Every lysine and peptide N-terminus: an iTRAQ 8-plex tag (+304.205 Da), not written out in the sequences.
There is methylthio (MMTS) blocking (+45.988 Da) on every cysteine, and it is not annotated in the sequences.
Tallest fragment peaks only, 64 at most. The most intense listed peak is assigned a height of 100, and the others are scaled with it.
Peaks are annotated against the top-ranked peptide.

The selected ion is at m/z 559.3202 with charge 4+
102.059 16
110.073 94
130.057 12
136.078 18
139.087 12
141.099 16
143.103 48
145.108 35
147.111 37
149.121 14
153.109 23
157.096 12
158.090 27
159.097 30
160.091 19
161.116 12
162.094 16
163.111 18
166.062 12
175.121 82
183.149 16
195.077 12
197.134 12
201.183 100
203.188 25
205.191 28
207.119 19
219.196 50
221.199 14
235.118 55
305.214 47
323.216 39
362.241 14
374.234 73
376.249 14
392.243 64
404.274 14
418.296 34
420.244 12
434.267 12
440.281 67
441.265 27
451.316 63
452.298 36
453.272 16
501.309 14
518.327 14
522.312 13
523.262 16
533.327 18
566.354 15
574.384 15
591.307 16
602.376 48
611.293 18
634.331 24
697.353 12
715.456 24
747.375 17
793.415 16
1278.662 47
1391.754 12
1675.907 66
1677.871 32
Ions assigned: 175.121 -> y1, 591.307 -> y9++, 1278.662 -> y10, 1391.754 -> y11, 392.243 -> b1, 602.376 -> b3, 715.456 -> b4, 158.090 -> y1-NH3, 574.384 -> a3, 110.073 -> immonium H, 305.214 -> whole tag
Assignment: SPLLQLPHIEEDNLRR (0.90)
Chemical formula: C91[13C]7H164N29[15N]O29 | Matched intensity: 26% | Bonds covered: 7 of 15 | Order not fixed by the main ion series: P2-L3, H8-R15

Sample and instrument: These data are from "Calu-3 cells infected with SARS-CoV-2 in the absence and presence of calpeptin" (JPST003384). Sample source (organism): Homo sapiens. Experimental condition: strain: Calu-3; material: cells. Cleaved with trypsin. Tandem mass spectra were obtained on TripleTOF 5600.